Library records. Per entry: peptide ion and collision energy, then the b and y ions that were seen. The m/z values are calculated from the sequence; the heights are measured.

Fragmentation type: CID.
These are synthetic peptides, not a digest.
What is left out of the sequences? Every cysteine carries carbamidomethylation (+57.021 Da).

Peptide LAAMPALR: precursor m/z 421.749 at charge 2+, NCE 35
(175.12,2%) y(1)
(185.13,36%) b(2)
(228.65,4%) y(4)(2+)
(256.17,17%) b(3)
(294.17,1%) y(5)(2+)
(329.69,3%) y(6)(2+)
(359.24,17%) y(3)
(365.21,2%) y(7)(2+)
(387.21,37%) b(4)
(456.29,91%) y(4)
(587.33,19%) y(5)
(658.37,100%) y(6)
(668.38,1%) b(7)
(729.41,8%) y(7)

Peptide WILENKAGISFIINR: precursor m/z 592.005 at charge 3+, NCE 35
(289.16,2%) y(2)
(300.17,9%) b(2)
(375.22,3%) y(6)(2+)
(402.25,13%) y(3)
(413.25,2%) b(3)
(513.29,2%) b(9)(2+)
(515.33,12%) y(4)
(542.30,3%) b(4)
(556.81,3%) b(10)(2+)
(616.86,4%) y(11)(2+)
(630.34,3%) b(11)(2+)
(656.34,2%) b(5)
(662.40,8%) y(5)
(681.38,12%) y(12)(2+)
(686.88,5%) b(12)(2+)
(737.92,100%) y(13)(2+)
(743.43,2%) b(13)(2+)
(749.43,11%) y(6)
(794.46,6%) y(14)(2+)
(912.49,1%) b(8)
(919.54,1%) y(8)
(1025.58,2%) b(9)

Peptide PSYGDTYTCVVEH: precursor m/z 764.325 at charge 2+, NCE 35
(285.12,22%) y(2)
(348.16,12%) b(3)
(384.19,22%) y(3)
(405.18,10%) b(4)
(454.20,5%) y(7)(2+)
(483.26,23%) y(4)
(504.73,10%) y(8)(2+)
(520.20,50%) b(5)
(562.24,17%) y(9)(2+)
(590.75,10%) y(10)(2+)
(621.25,50%) b(6)
(643.29,42%) y(5)
(672.28,28%) y(11)(2+)
(715.80,15%) y(12)(2+)
(744.33,55%) y(6)
(784.31,20%) b(7)
(885.36,10%) b(8)
(907.40,70%) y(7)
(1008.45,53%) y(8)
(1045.39,17%) b(9)
(1123.47,15%) y(9)
(1144.46,20%) b(10)
(1180.49,33%) y(10)
(1243.53,42%) b(11)
(1343.56,32%) y(11)
(1372.57,100%) b(12)
(1430.59,10%) y(12)

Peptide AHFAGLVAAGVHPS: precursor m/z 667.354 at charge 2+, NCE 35
(203.10,7%) y(2)
(209.10,27%) b(2)
(340.16,25%) y(3)
(356.17,48%) b(3)
(384.21,13%) b(8)(2+)
(425.74,1%) y(9)(2+)
(427.21,25%) b(4)
(439.23,3%) y(4)
(454.25,2%) y(10)(2+)
(484.23,13%) b(5)
(489.77,3%) y(11)(2+)
(496.25,47%) y(5)
(497.78,2%) b(11)(2+)
(563.31,3%) y(12)(2+)
(566.31,53%) b(12)(2+)
(567.29,50%) y(6)
(597.31,54%) b(6)
(614.83,5%) b(13)(2+)
(631.84,24%) y(13)(2+)
(638.33,69%) y(7)
(696.38,51%) b(7)
(737.39,57%) y(8)
(767.42,43%) b(8)
(838.46,50%) b(9)
(850.48,15%) y(9)
(895.48,10%) b(10)
(907.50,65%) y(10)
(978.54,70%) y(11)
(994.55,54%) b(11)
(1125.61,100%) y(12)
(1131.61,30%) b(12)

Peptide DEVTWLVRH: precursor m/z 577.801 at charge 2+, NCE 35
(245.08,55%) b(2)
(312.18,42%) y(2)
(344.15,20%) b(3)
(355.71,5%) y(5)(2+)
(406.23,25%) y(6)(2+)
(411.25,57%) y(3)
(445.19,24%) b(4)
(455.77,57%) y(7)(2+)
(500.27,5%) b(8)(2+)
(520.29,37%) y(8)(2+)
(524.33,78%) y(4)
(631.27,6%) b(5)
(710.41,81%) y(5)
(744.36,15%) b(6)
(811.46,97%) y(6)
(843.42,7%) b(7)
(910.53,13%) y(7)
(999.53,100%) b(8)

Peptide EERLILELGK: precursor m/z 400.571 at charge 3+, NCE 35
(204.13,10%) y(2)
(223.63,3%) y(4)(2+)
(280.18,55%) y(5)(2+)
(317.22,20%) y(3)
(321.18,3%) b(5)(2+)
(336.72,9%) y(6)(2+)
(377.73,3%) b(6)(2+)
(446.26,53%) y(4)
(471.31,2%) y(8)(2+)
(527.30,2%) b(9)(2+)
(559.34,100%) y(5)
(641.36,2%) b(5)
(672.43,2%) y(6)

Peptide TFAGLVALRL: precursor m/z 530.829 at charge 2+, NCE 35
(249.12,9%) b(2)
(288.20,8%) y(2)
(320.16,4%) b(3)
(377.18,2%) b(4)
(401.29,10%) y(3)
(406.77,2%) y(8)(2+)
(465.28,100%) b(9)(2+)
(472.32,28%) y(4)
(480.31,2%) y(9)(2+)
(490.27,13%) b(5)
(571.39,26%) y(5)
(589.33,11%) b(6)
(660.37,5%) b(7)
(684.48,3%) y(6)
(741.50,10%) y(7)
(773.46,5%) b(8)
(812.54,24%) y(8)
(929.56,4%) b(9)

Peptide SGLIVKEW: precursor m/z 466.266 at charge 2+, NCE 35
(145.06,1%) b(2)
(205.10,20%) y(1)
(258.14,44%) b(3)
(334.14,6%) y(2)
(337.70,2%) y(5)(2+)
(364.22,2%) b(7)(2+)
(371.23,50%) b(4)
(394.24,21%) y(6)(2+)
(422.75,3%) y(7)(2+)
(470.30,1%) b(5)
(561.30,100%) y(4)
(598.39,5%) b(6)
(674.39,50%) y(5)
(727.43,25%) b(7)
(787.47,5%) y(6)

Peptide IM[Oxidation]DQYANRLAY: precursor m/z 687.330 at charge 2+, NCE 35
(253.12,3%) y(2)
(261.13,3%) b(2)
(366.20,1%) y(3)
(376.15,3%) b(3)
(504.21,14%) b(4)
(522.30,6%) y(4)
(561.27,23%) b(9)(2+)
(596.79,100%) b(10)(2+)
(630.79,1%) y(10)(2+)
(636.35,9%) y(5)
(667.28,5%) b(5)
(707.38,13%) y(6)
(738.31,3%) b(6)
(852.36,3%) b(7)
(870.45,9%) y(7)
(998.51,4%) y(8)
(1008.46,8%) b(8)
(1113.53,17%) y(9)
(1121.54,11%) b(9)
(1192.58,3%) b(10)

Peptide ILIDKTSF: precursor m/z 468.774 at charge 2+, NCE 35
(166.09,1%) y(1)
(227.18,38%) b(2)
(340.26,4%) b(3)
(355.69,4%) y(6)(2+)
(412.23,2%) y(7)(2+)
(482.26,2%) y(4)
(597.29,16%) y(5)
(710.37,100%) y(6)
(771.46,3%) b(7)
(823.46,5%) y(7)

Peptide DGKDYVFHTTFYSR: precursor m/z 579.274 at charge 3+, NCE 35
(213.11,5%) y(3)(2+)
(286.64,2%) y(4)(2+)
(301.15,7%) b(3)
(387.69,5%) y(6)(2+)
(413.19,5%) b(7)(2+)
(416.18,19%) b(4)
(425.21,12%) y(3)
(456.22,21%) y(7)(2+)
(481.72,28%) b(8)(2+)
(529.76,28%) y(8)(2+)
(532.25,28%) b(9)(2+)
(572.28,16%) y(4)
(656.30,7%) b(11)(2+)
(660.82,19%) y(10)(2+)
(673.33,51%) y(5)
(678.31,16%) b(6)
(718.34,100%) y(11)(2+)
(737.84,5%) b(12)(2+)
(774.38,81%) y(6)
(781.35,5%) b(13)(2+)
(782.38,9%) y(12)(2+)
(810.89,5%) y(13)(2+)
(825.38,35%) b(7)
(911.44,12%) y(7)
(962.44,5%) b(8)
(1058.51,5%) y(8)